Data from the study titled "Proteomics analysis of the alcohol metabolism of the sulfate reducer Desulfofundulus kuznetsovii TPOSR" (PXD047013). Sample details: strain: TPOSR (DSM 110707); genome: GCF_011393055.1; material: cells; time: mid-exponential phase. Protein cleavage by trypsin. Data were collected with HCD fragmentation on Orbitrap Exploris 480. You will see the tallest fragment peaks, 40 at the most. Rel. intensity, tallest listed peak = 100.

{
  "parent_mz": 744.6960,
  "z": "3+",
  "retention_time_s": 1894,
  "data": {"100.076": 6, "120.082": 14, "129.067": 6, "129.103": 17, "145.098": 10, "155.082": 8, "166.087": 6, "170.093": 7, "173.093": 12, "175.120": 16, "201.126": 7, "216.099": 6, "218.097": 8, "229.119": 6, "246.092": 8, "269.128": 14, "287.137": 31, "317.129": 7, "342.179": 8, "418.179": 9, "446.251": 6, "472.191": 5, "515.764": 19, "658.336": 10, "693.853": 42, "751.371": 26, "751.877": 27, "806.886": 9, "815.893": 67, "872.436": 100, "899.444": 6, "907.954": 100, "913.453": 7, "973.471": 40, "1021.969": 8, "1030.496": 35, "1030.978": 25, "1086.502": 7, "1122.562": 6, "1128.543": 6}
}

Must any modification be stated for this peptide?
No, none to report.

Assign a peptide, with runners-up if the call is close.
ATNMALEDAGLDLEQVDRDR
Confidence: 99%
Not ruled out: none close

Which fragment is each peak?
internal AG (129.07), a2 (145.10), b2-H2O (155.08), b2 (173.09), y1 (175.12), internal LD-CO (201.13), internal TN (216.10), internal NM-CO (218.10), internal LD (229.12), internal NM (246.09), b3-H2O (269.13), b3 (287.14), internal NMA (317.13), b4 (418.18), y3 (446.25), b5-NH3 (472.19), y11++ (658.34), y12++ (693.85), y13++ (751.37), y13++ 13C (751.88), y14-H2O++ (806.89), y14++ (815.89), y15++ (872.44), y7-H2O (899.44), y16++ (907.95), y17++ (973.47), y18++ (1030.50), y9-NH3 (1128.54)